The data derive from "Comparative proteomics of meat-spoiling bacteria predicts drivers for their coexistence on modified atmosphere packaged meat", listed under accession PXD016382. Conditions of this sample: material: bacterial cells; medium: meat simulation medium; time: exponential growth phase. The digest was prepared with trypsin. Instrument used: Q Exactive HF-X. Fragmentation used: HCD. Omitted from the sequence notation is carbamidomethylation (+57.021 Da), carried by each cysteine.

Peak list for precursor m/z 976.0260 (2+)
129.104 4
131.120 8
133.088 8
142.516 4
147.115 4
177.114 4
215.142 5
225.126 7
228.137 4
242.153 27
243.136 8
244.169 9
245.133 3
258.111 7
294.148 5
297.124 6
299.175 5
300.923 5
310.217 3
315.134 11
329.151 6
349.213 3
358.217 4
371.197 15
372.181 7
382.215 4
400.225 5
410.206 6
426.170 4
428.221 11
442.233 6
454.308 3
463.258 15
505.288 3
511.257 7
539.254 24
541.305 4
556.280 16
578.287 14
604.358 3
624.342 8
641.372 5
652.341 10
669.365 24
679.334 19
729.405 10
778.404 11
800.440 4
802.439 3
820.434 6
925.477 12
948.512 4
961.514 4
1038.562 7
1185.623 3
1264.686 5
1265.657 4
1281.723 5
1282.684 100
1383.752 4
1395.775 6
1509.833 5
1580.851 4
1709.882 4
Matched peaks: 1282.68 -> y11; 242.15 -> b2; 539.25 -> b5-NH3; 669.37 -> b6; 679.33 -> y6; 556.28 -> b5; 463.26 -> y4; 371.20 -> b3; 578.29 -> y5; 925.48 -> y8; 778.40 -> y7; 315.13 -> internal EAN; 428.22 -> internal EANI; 652.34 -> b6-NH3; 1038.56 -> y9; 225.13 -> b2-NH3; 258.11 -> internal QE; 329.15 -> internal QEA; 297.12 -> internal EAN-H2O; 1395.78 -> y12; 442.23 -> b4; 641.37 -> a6; 299.18 -> internal ANI; 129.10 -> y1-H2O; 1265.66 -> y11-NH3; 1580.85 -> y14; 147.12 -> y1; 228.14 -> internal NI; 358.22 -> internal IPF; 1709.88 -> y15; 1185.62 -> y10; 505.29 -> internal PFLF; 245.13 -> internal PF; 349.21 -> y3; 604.36 -> internal PFLFV
Likeliest peptide: LQEANIPFLFVTN[Deamidated]NTTK (95%)
Elemental formula: C89H139N21O28 | Mass error: +14.1 ppm | Cleavages seen: 14 of 16 | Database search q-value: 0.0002 | Neutral mass: 1950.037 Da | Residues whose order the peaks leave open: L1-Q2